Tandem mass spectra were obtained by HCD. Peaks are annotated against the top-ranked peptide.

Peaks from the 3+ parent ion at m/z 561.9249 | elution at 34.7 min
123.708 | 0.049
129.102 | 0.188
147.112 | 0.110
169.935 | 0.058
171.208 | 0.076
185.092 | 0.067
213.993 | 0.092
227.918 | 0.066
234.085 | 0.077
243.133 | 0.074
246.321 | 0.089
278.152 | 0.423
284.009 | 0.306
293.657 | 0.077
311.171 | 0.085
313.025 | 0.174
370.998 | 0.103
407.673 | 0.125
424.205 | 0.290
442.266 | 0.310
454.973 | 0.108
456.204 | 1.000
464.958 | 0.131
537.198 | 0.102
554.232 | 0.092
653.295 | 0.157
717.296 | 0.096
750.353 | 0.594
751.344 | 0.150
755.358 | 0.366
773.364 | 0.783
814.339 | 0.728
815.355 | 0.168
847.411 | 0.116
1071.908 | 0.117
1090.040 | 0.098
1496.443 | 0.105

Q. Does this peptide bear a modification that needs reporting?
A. Yes, it bears oxidation on M11.

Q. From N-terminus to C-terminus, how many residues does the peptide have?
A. It has 14 residues.

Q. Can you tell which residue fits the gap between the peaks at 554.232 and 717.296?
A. The two peaks differ by 163.064; this matches tyrosine (Y), residue mass 163.063.

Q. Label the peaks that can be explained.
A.
* 147.112 = y1
* 278.152 = y2
* 554.232 = y4
* 717.296 = y5
* 814.339 = y6
* 407.673 = y6^2+
* 456.204 = y7^2+
* 442.266 = b4
* 773.364 = b7
* 129.102 = y1-18
* 537.198 = y4-17
* 653.295 = y5-64
* 750.353 = y6-64
* 424.205 = y7-64^2+
* 311.171 = b3-18
* 755.358 = b7-18
* 243.133 = internal EL

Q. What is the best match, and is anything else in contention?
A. KAELESDPPYM(ox)EMK
Probability: 90%
Competing matches: KAELESDPPYMEM(ox)K (prob. 5%)
Positional isomers that this scan does not fully resolve.

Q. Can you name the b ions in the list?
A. b4 and b7.